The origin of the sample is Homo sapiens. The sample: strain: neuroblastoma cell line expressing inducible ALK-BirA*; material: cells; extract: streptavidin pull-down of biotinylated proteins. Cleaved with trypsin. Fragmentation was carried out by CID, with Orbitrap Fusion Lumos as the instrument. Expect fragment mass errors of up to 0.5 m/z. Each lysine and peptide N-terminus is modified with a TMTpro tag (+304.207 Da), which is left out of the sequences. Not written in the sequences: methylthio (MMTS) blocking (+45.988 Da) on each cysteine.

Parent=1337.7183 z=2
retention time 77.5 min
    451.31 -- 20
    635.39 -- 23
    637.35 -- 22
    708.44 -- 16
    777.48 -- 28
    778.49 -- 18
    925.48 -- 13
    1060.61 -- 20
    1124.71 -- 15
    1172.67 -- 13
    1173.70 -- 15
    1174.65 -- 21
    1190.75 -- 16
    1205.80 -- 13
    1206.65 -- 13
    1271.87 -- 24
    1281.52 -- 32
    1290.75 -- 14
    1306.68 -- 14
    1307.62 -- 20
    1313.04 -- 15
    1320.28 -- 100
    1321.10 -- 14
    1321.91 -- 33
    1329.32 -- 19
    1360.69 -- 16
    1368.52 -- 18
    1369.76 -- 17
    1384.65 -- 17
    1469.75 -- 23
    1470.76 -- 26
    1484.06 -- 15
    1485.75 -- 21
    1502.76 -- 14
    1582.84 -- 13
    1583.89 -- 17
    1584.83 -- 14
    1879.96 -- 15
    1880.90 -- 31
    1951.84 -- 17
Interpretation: INTQW[+31.9898]LLTSGTTEANAWK
Estimated probability: 35%
Other possibilities: nothing close
Annotated peaks:
  451.31 y1
  637.35 y2
  708.44 y3
  1205.80 b7
  1281.52 y9
  1306.68 b8
  1469.75 y11
  1470.76 y11 13C
  1582.84 y12